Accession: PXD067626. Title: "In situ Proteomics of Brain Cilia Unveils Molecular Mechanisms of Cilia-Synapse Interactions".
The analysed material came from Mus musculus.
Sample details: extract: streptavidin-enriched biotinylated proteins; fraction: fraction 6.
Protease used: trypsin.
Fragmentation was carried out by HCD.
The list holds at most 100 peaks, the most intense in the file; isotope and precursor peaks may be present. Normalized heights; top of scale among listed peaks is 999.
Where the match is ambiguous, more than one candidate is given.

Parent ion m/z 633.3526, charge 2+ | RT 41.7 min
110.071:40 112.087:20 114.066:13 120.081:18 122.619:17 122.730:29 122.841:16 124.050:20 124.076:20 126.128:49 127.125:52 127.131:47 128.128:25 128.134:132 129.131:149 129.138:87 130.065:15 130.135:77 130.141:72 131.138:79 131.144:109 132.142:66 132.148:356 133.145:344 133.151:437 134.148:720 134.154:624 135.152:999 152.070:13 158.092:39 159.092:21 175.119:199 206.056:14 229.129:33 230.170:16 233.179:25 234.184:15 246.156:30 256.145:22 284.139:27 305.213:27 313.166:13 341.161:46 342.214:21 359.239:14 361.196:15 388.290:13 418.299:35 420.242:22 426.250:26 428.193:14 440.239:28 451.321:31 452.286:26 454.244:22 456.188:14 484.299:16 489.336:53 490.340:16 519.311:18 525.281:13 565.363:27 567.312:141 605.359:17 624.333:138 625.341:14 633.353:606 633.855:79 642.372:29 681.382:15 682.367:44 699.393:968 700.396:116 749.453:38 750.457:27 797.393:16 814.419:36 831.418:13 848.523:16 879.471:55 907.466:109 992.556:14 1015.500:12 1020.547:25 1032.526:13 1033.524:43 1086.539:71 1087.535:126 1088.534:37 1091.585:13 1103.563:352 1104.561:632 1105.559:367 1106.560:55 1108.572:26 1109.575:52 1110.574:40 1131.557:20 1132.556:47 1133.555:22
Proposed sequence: (tmtpro)-FDGPWIAR
Confidence in the match: 99%
Modified residues: a TMTpro tag on the N-terminus
Molecular formula: C54[13C]7H89N13[15N]2O14
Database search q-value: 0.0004
Species: Mus musculus
Labelled peaks:
175.119 → y1+ +R
246.156 → y2+ +A
359.239 → y3+ +I
642.372 → y5+ +PW
699.393 → y6+ +G
814.419 → y7+ +D
452.286 → b1+ +(tmtpro)-F
567.312 → b2+ +D
624.333 → b3+ +G
907.466 → b5+ +PW
1020.547 → b6+ +I
1091.585 → b7+ +A
158.092 → y1-NH3+
229.129 → y2-NH3+
342.214 → y3-NH3+
682.367 → y6-NH3+
797.393 → y7-NH3+
879.471 → a5+
992.556 → a6+
633.353 → parent++
256.145 → int PW-CO
284.139 → int PW
341.161 → int GPW
454.244 → int GPWI
456.188 → int DGPW
112.087 → R-NH3 immonium
120.081 → F immonium
159.092 → W immonium
305.213 → cleaved tag
126.128 → reporter
127.125 → reporter
127.131 → reporter
128.128 → reporter
128.134 → reporter
129.131 → reporter
129.138 → reporter
130.135 → reporter
130.141 → reporter
131.138 → reporter
131.144 → reporter
132.142 → reporter
132.148 → reporter
133.145 → reporter
133.151 → reporter
134.148 → reporter
134.154 → reporter
135.152 → reporter
625.341 → b3+ 13C
633.855 → parent++ 13C
700.396 → y6+ 13C